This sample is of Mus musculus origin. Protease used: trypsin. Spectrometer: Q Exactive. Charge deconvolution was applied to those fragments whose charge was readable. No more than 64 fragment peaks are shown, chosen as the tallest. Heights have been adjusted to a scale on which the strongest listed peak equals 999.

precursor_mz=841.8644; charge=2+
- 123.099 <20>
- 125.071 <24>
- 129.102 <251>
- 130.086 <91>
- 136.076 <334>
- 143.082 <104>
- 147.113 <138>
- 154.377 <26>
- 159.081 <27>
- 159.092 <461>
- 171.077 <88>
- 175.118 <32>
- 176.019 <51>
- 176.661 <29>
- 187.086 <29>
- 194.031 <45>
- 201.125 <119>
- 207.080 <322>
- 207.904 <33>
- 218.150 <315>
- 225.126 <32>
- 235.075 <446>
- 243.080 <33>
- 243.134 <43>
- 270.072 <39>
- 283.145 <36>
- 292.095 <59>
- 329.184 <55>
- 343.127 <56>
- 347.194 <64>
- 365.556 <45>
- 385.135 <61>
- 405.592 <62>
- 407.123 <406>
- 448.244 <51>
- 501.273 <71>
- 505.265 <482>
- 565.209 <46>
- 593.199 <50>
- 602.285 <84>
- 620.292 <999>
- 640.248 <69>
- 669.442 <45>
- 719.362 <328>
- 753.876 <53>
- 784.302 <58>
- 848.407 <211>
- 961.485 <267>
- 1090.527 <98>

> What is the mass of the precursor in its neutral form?
It is 1681.714 Da, since (m/z − 1.00728) × 2 gives that value.

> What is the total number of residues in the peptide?
15 residues long.

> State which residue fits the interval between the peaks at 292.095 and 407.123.
The peaks are 115.028 apart, matching aspartate (D) with residue mass 115.027.

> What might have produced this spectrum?
M(ox)SGDWELEVN(deam)GTEAK, 99%

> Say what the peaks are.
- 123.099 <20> ?
- 125.071 <24> ?
- 129.102 <251> y1-H2O
- 130.086 <91> y1-NH3
- 136.076 <334> ?
- 143.082 <104> ?
- 147.113 <138> y1
- 154.377 <26> ?
- 159.081 <27> ?
- 159.092 <461> Imm-W
- 171.077 <88> b2-CH4SO
- 175.118 <32> ?
- 176.019 <51> ?
- 176.661 <29> ?
- 187.086 <29> ?
- 194.031 <45> ?
- 201.125 <119> y2-NH3
- 207.080 <322> a2
- 207.904 <33> ?
- 218.150 <315> y2
- 225.126 <32> ?
- 235.075 <446> b2
- 243.080 <33> ?
- 243.134 <43> int(EL)
- 270.072 <39> ?
- 283.145 <36> ?
- 292.095 <59> b3
- 329.184 <55> y3-H2O
- 343.127 <56> b4-CH4SO
- 347.194 <64> y3
- 365.556 <45> ?
- 385.135 <61> ?
- 405.592 <62> ?
- 407.123 <406> b4
- 448.244 <51> y4
- 501.273 <71> ?
- 505.265 <482> y5
- 565.209 <46> a5
- 593.199 <50> b5
- 602.285 <84> y6-H2O
- 620.292 <999> y6
- 640.248 <69> ?
- 669.442 <45> ?
- 719.362 <328> y7
- 753.876 <53> ?
- 784.302 <58> ?
- 848.407 <211> y8
- 961.485 <267> y9
- 1090.527 <98> y10

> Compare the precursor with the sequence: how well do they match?
A theoretical m/z of 841.8643 puts the error at +0.1 ppm.

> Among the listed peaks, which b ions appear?
b2, b3, b4 and b5.

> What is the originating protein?
Complement component 1 Q subcomponent-binding protein, mitochondrial (C1qbp, O35658), residues 102 to 116.

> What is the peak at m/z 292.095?
The peak at m/z 292.095 belongs to b3, i.e. the first 3 residues (MSG), charge 1+.